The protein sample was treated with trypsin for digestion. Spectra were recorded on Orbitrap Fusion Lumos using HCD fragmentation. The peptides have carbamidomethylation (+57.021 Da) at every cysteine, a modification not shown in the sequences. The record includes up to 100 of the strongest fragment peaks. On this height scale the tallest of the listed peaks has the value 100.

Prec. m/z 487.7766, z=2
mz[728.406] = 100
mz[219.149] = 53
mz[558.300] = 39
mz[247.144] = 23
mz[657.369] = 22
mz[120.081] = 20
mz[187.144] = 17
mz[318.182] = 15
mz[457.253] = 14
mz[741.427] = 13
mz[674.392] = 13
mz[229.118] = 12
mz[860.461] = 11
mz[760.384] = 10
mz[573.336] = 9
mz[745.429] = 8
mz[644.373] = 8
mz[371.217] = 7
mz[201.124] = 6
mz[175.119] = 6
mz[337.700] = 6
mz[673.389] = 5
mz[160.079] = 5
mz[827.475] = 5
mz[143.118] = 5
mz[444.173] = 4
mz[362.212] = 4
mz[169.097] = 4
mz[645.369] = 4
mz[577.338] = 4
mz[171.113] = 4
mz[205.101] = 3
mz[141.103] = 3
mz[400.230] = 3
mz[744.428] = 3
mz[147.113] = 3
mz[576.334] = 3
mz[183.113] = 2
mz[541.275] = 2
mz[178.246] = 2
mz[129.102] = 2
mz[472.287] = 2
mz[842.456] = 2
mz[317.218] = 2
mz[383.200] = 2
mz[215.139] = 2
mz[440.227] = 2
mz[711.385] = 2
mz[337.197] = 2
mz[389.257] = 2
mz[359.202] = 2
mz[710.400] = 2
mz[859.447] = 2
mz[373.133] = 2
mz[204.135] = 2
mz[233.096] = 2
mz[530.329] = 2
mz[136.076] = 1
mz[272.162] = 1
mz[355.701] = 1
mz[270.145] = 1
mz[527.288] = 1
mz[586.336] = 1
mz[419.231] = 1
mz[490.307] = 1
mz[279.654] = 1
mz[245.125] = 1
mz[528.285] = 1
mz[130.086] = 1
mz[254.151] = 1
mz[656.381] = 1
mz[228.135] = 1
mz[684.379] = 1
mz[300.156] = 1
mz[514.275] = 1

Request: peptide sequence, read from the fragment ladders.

Precursor neutral mass is 973.539 Da (m/z 487.7766, charge state 2+).

Stepping through the y ions from the C-terminus, beginning from water plus a proton (19.018):
y1 175.119: +156.101 = R
y3 400.230: +225.111 = a mass that would fit P + Q
y4 457.253: +57.023 = G
y5 558.300: +101.047 = T
y6 657.369: +99.069 = V
y7 728.406: +71.037 = A
y8 827.475: +99.069 = V
Gap between the last y ion and the whole peptide (MH+): 147.07 = F

Starting from a proton (1.007), the b series reads from the N-terminus:
b2 247.144: +246.137 = a mass that would fit F + V
b3 318.182: +71.038 = A

So far the sequence reads FVAVTG[225.111 Da]R, with masses in place of the unread parts.

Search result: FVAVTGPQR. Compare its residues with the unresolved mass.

225.111: PQ, 225.111 by calculation
Calculated mass 973.535 Da; observed 973.539 Da.

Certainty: confident
Annotation: 120.081 -> F immonium, 143.118 -> internal VA-CO, 171.113 -> internal VA, 175.119 -> y1, 183.113 -> internal VT-H2O, 201.124 -> internal VT, 219.149 -> a2, 247.144 -> b2, 254.151 -> internal AVT-H2O, 272.162 -> internal AVT, 279.654 -> y5(2+), 318.182 -> b3, 355.701 -> y7-H2O(2+), 383.200 -> y3-NH3, 400.230 -> y3, 440.227 -> y4-NH3, 457.253 -> y4, 541.275 -> y5-NH3, 558.300 -> y5, 657.369 -> y6, 710.400 -> y7-H2O, 711.385 -> y7-NH3, 728.406 -> y7, 827.475 -> y8